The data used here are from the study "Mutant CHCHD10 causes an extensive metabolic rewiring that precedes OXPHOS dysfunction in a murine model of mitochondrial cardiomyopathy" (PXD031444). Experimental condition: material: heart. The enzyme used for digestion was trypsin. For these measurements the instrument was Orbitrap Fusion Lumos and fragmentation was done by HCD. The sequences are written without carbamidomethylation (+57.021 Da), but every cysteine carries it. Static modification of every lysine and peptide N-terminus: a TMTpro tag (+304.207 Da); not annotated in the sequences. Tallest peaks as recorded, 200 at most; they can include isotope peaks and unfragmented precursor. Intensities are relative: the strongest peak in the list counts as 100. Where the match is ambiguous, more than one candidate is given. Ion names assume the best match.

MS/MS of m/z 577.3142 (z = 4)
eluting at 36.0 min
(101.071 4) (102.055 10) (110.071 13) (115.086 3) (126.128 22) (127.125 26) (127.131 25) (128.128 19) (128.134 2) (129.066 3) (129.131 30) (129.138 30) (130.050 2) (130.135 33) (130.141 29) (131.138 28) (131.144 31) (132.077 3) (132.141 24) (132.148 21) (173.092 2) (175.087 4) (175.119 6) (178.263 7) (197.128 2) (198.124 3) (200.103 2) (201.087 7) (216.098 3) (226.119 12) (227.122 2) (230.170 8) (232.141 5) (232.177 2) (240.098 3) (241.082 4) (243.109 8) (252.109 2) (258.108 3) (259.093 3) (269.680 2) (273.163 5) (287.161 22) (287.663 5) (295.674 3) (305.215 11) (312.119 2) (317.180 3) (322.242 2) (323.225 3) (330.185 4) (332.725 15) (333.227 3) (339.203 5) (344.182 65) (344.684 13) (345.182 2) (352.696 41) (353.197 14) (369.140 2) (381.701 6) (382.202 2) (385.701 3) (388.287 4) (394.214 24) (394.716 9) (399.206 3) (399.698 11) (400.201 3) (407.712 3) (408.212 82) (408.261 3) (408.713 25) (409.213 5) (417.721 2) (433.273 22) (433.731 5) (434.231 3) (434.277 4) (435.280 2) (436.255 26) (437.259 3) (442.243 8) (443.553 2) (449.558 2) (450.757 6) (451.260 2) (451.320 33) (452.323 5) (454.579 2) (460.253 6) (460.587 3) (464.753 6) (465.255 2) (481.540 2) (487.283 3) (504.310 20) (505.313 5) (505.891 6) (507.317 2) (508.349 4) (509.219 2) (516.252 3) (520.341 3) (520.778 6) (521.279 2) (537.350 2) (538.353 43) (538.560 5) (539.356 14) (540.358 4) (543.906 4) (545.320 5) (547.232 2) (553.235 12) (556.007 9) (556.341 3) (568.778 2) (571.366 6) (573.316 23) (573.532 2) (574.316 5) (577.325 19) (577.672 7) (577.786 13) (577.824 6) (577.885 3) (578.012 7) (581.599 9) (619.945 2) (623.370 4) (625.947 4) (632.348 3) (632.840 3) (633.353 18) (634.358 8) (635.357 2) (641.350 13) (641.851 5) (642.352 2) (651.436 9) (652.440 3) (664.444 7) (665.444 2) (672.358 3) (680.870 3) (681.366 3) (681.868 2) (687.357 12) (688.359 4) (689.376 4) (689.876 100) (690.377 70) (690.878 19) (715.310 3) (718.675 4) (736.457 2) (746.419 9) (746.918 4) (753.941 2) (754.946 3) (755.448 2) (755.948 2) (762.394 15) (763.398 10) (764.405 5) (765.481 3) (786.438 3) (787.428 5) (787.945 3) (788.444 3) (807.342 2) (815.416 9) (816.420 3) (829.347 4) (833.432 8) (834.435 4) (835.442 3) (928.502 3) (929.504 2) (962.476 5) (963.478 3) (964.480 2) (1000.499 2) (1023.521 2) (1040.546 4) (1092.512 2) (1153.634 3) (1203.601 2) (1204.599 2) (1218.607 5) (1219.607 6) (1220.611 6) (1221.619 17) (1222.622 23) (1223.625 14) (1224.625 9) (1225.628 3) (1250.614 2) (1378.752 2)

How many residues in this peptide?
Number of residues: 14.

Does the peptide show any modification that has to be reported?
None.

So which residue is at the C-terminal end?
R, arginine.

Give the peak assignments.
101.071 is immonium Q; 110.071 is immonium H; 126.128 is reporter ion; 127.125 is reporter ion; 127.131 is reporter ion; 128.128 is reporter ion; 128.134 is reporter ion; 129.131 is reporter ion; 129.138 is reporter ion; 130.135 is reporter ion; 130.141 is reporter ion; 131.138 is reporter ion; 131.144 is reporter ion; 132.141 is reporter ion; 132.148 is reporter ion; 175.119 is y1; 198.124 is internal-PQ-CO; 226.119 is internal-PQ; 227.122 is internal-PQ isotope; 243.109 is internal-NQ; 252.109 is internal-HN; 287.161 is b2 2+; 287.663 is b2 2+ isotope; 305.215 is whole tag; 332.725 is y3 2+; 333.227 is y3 2+ isotope; 339.203 is internal-QIP; 344.182 is b3 2+; 344.684 is b3 2+ isotope; 345.182 is b3 2+ 2nd isotope; 399.206 is b4-H2O 2+; 399.698 is b4-NH3 2+; 400.201 is b4-NH3 2+ isotope; 408.212 is b4 2+; 408.261 is a1; 408.713 is b4 2+ isotope; 409.213 is b4 2+ 2nd isotope; 436.255 is b1; 437.259 is b1 isotope; 460.253 is y9 3+; 460.587 is y9 3+ isotope; 464.753 is b5 2+; 465.255 is b5 2+ isotope; 520.778 is y6 2+; 521.279 is y6 2+ isotope; 545.320 is a2; 573.316 is b2; 574.316 is b2 isotope; 632.348 is y8-H2O 2+; 632.840 is y8-NH3 2+; 641.350 is y8 2+; 641.851 is y8 2+ isotope; 642.352 is y8 2+ 2nd isotope; 664.444 is y3; 665.444 is y3 isotope; 680.870 is y9-H2O 2+; 681.366 is y9-NH3 2+; 681.868 is y9-NH3 2+ isotope; 687.357 is b3; 688.359 is b3 isotope; 689.876 is y9 2+; 690.377 is y9 2+ isotope; 690.878 is y9 2+ 2nd isotope; 715.310 is internal-PQITCD; 746.419 is y10 2+; 746.918 is y10 2+ isotope; 815.416 is b4; 816.420 is b4 isotope; 928.502 is b5; 929.504 is b5 isotope; 1023.521 is y6-NH3; 1040.546 is y6; 1153.634 is y7; 1378.752 is y9

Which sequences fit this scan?
MHNQIPQITCDGKR 0.99

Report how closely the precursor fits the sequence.
m/z (calc) = 577.3143; error = -0.1 ppm.

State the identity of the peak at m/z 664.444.
m/z 664.444 is due to y3, that is, the last 3 residues (GKR), charge 1+.